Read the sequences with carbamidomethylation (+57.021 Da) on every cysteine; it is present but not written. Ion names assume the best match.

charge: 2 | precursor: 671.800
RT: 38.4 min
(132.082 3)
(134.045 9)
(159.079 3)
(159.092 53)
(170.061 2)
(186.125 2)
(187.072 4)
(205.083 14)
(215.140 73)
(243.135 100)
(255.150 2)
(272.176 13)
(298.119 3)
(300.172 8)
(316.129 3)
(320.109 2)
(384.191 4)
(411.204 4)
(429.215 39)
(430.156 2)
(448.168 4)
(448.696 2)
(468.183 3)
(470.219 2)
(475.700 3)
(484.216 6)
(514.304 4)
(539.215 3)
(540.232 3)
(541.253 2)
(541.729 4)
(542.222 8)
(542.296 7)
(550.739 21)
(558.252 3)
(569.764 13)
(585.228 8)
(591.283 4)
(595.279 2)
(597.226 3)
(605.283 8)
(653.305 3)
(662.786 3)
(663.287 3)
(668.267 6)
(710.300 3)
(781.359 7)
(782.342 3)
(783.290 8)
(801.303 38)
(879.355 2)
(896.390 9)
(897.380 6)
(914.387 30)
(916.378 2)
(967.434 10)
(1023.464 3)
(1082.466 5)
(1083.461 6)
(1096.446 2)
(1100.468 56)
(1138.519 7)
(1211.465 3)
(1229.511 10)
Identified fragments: [(134.045, "y1"), (205.083, "y2"), (320.109, "y3"), (448.168, "y4"), (585.228, "y5"), (801.303, "y7"), (914.387, "y8"), (1100.468, "y9"), (550.739, "y9++"), (1229.511, "y10"), (243.135, "b2"), (429.215, "b3"), (542.296, "b4"), (1138.519, "b9"), (569.764, "b9++"), (605.283, "b10++"), (187.072, "y2-H2O"), (430.156, "y4-H2O"), (783.290, "y7-H2O"), (448.696, "y8-H2O++"), (1082.466, "y9-H2O"), (541.729, "y9-H2O++"), (542.222, "y9-NH3++"), (411.204, "b3-H2O"), (215.140, "a2"), (514.304, "a4"), (663.287, "parent-NH3++"), (272.176, "internal WL-CO"), (298.119, "internal EW-H2O"), (300.172, "internal WL"), (316.129, "internal EW"), (468.183, "internal SHQD"), (159.092, "immonium W"), (1083.461, "y9-H2O iso1")]
Sequences that fit: {"IEWLESHQDAD": "99%"}
Backbone bonds with an ion: 9 of 10
From protein: Endoplasmic reticulum chaperone BiP (HSPA5, P11021)
Position in protein: 602-612
Organism: Homo sapiens
Measured neutral mass: 1341.585 Da
Order taken from the database: E5-S6

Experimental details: The sample derives from Homo sapiens. These are HCD spectra.